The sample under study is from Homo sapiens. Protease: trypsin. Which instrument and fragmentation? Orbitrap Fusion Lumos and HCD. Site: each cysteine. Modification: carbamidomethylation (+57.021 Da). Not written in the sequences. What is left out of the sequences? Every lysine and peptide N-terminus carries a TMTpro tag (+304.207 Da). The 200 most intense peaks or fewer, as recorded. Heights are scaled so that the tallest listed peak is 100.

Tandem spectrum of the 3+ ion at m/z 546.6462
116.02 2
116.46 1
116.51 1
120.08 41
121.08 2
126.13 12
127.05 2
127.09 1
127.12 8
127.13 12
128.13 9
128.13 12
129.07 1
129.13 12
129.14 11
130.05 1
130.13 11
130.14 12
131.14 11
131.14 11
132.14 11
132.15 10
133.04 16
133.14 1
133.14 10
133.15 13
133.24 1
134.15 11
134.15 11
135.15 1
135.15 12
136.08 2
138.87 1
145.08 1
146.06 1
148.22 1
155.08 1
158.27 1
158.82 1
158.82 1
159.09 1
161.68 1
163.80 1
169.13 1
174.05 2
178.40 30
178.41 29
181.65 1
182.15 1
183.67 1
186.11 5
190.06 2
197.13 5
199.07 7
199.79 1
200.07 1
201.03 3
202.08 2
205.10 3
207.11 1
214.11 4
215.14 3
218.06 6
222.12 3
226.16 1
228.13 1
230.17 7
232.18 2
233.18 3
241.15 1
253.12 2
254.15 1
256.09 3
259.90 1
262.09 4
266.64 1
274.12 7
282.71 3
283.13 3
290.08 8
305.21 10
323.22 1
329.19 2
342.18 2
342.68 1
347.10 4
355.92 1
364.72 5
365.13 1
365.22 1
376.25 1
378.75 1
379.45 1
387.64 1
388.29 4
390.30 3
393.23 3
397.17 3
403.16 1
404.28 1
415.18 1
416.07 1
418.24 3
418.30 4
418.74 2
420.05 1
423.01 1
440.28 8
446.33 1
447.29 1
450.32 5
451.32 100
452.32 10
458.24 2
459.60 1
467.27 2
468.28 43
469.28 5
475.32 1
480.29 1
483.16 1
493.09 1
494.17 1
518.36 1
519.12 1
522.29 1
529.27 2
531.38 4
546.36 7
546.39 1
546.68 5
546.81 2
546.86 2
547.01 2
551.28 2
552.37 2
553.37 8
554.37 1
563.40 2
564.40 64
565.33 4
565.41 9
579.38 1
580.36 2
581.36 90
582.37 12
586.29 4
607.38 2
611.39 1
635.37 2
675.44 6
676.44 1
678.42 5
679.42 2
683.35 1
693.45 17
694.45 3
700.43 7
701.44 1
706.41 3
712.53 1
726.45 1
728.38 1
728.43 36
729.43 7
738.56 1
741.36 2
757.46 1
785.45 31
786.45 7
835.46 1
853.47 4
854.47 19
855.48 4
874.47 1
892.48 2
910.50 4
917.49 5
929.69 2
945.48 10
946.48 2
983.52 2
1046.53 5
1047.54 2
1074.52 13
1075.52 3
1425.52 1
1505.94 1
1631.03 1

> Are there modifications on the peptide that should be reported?
No.

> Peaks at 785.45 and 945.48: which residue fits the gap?
Gap 160.03: cysteine (C) with carbamidomethylation, residue mass 160.03.

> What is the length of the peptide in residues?
Residues: 8.

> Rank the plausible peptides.
YLFGCELK, secure, 99%

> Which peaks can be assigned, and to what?
- y1, 451.32
- y1^2, 226.16
- y2, 564.40
- y2^2, 282.71
- y3, 693.45
- y4, 853.47
- y5, 910.50
- b1, 468.28
- b2, 581.36
- b3, 728.43
- b4, 785.45
- b5, 945.48
- b6, 1074.52
- y2-18, 546.39
- y3-18, 675.44
- y4-18^2, 418.24
- y5-18, 892.48
- a1, 440.28
- a2, 553.37
- a3, 700.43
- a4, 757.46
- a5, 917.49
- a6, 1046.53
- int GC-28, 190.06
- int FG, 205.10
- int GC, 218.06
- int CE-28, 262.09
- int CE, 290.08
- int GCE, 347.10
- int FGC, 365.13
- int CEL, 403.16
- int FGCE, 494.17
- imm(F), 120.08
- imm(C(cam)), 133.04
- imm(Y), 136.08
- cleaved tag, 305.21
- reporter, 126.13
- reporter, 127.12
- reporter, 127.13
- reporter, 128.13
- reporter, 128.13
- reporter, 129.13
- reporter, 129.14
- reporter, 130.13
- reporter, 130.14
- reporter, 131.14
- reporter, 131.14
- reporter, 132.14
- reporter, 132.15
- reporter, 133.14
- reporter, 133.14
- reporter, 133.15
- reporter, 134.15
- reporter, 134.15
- reporter, 135.15
- reporter, 135.15
- imm(F) isotope, 121.08
- y4-18^2 isotope, 418.74
- y1 isotope, 452.32
- b1 isotope, 469.28
- a2 isotope, 554.37
- y2 isotope, 565.41
- b2 isotope, 582.37
- y3-18 isotope, 676.44
- y3 isotope, 694.45
- a3 isotope, 701.44
- b3 isotope, 729.43
- b4 isotope, 786.45
- b5 isotope, 946.48
- a6 isotope, 1047.54
- b6 isotope, 1075.52

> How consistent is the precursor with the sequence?
The calculated value is m/z 546.6454, and the resulting error is +1.4 ppm.

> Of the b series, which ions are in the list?
b1, b2, b3, b4, b5 and b6.

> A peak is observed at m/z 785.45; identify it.
You are looking at b4 at m/z 785.45, which corresponds to the first 4 residues (YLFG), charge 1+.